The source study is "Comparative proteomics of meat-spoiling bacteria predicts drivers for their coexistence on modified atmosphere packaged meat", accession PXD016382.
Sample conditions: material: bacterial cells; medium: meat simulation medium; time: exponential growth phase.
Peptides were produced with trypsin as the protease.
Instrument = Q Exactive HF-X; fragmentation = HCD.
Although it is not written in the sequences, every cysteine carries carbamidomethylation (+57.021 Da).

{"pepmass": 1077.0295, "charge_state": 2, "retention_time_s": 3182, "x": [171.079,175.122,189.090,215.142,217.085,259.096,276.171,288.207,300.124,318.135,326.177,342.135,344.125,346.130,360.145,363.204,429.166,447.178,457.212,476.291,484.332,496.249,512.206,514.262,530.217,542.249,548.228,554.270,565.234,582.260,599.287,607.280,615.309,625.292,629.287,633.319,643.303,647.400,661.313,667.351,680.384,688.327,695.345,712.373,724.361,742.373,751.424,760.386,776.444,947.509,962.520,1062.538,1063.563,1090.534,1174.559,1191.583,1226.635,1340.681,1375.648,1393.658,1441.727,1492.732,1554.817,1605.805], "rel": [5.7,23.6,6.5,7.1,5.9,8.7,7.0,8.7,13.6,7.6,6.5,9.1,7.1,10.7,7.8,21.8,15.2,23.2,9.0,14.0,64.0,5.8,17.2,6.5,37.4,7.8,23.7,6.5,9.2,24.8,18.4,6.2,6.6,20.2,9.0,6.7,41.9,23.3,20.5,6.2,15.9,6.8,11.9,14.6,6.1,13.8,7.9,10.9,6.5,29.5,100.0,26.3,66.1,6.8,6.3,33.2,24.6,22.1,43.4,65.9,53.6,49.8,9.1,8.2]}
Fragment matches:
m/z 175.122: y1
m/z 288.207: y2
m/z 484.332: y4
m/z 647.400: y5
m/z 776.444: y6
m/z 947.509: y8
m/z 1062.538: y9
m/z 1191.583: y10
m/z 1393.658: y11
m/z 1492.732: y12
m/z 1605.805: y13
m/z 189.090: b2
m/z 318.135: b3
m/z 447.178: b4
m/z 548.228: b5
m/z 661.313: b6
m/z 760.386: b7
m/z 1174.559: y10-NH3
m/z 1375.648: y11-H2O
m/z 688.327: y11-H2O++
m/z 171.079: b2-H2O
m/z 300.124: b3-H2O
m/z 429.166: b4-H2O
m/z 530.217: b5-H2O
m/z 643.303: b6-H2O
m/z 742.373: b7-H2O
m/z 633.319: a6
m/z 215.142: int TI
m/z 217.085: int SE
m/z 259.096: int EE
m/z 342.135: int EET-H2O
m/z 346.130: int SEE
m/z 360.145: int EET
Candidates:
* TSEETIVW[Oxidation]EDGNEYPVIR (confidence 90%)
Modified residues: oxidation on W8; Monoisotopic mass: 2151.9960 Da; Mass error: +22.5 ppm; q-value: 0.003; Protein's organism: Brochothrix thermosphacta; Order not fixed by the main ion series: T1-S2, G11-N12, P15-V16